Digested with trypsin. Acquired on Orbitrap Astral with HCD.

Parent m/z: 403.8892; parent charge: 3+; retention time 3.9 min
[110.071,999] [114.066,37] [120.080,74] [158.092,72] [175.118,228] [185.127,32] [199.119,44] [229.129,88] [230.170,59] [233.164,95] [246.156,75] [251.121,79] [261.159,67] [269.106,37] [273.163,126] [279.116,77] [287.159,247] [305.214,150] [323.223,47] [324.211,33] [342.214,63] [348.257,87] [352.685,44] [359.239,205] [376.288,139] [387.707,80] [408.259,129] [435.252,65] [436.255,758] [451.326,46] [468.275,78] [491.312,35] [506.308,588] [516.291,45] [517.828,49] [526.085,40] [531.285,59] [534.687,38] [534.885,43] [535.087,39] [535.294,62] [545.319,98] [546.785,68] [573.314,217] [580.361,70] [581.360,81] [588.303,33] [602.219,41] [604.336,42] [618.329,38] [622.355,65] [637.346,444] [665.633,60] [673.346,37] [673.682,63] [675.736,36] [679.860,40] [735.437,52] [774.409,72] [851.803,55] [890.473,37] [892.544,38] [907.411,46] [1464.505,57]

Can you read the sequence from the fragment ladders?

The uncharged mass of the precursor at m/z 403.8892 (3+) is 1208.646 Da.

y series, read from the C-terminus, starting from water plus a proton (19.018):
y1 175.118: +156.100 = R
y2 246.156: +71.038 = A
y3 359.239: +113.083 = L/I
y4 506.308: +147.069 = F
y5 637.346: +131.038 = M
y6 774.409: +137.063 = H
Delta (MH+ - last y): 435.24 = M with the terminal +304.21

From the N-terminus, the b series, with one proton (1.007) as its origin:
b1 436.255: +435.248 = M with the terminal +304.21
b2 573.314: +137.059 = H

(+304.21)-MHMFIAR, calculated mass 1208.648 Da, is the peptide that was matched. These steps cannot tell L from I.

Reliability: 0.99
Peak assignments: 110.07: immonium H; 120.08: immonium F; 158.09: y1-17; 175.12: y1; 185.13: internal-IA; 229.13: y2-17; 233.16: internal-FI-28; 246.16: y2; 251.12: internal-MF-28; 261.16: internal-FI; 269.11: internal-HM; 279.12: internal-MF; 287.16: b2^2; 305.21: intact tag; 342.21: y3-17; 352.69: b3^2; 359.24: y3; 387.71: y6^2; 408.26: a1; 436.26: b1; 506.31: y4; 545.32: a2; 573.31: b2; 637.35: y5; 774.41: y6